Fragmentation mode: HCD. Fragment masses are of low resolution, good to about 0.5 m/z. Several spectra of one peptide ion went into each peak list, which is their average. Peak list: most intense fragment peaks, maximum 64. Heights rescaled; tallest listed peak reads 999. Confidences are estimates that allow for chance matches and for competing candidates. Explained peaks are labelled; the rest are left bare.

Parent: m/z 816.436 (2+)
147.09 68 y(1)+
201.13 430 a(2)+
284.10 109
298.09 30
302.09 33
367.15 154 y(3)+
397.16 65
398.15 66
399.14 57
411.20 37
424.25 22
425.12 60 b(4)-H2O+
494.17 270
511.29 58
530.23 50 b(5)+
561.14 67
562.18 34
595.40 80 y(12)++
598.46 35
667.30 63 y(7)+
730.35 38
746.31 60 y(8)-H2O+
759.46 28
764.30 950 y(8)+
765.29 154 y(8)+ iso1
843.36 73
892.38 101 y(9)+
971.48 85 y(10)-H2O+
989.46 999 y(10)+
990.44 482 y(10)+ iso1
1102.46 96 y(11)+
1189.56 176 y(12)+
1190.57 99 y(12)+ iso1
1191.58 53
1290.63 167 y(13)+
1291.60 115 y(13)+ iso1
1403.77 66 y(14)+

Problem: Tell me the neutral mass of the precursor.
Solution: In daltons, 1630.857, from (m/z − 1.00728) × 2.

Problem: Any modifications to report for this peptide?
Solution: No.

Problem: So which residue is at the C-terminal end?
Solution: K (lysine).

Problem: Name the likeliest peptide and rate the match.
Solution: DILTSLPKPGGGEYGK (almost certain)

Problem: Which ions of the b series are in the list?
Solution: b5.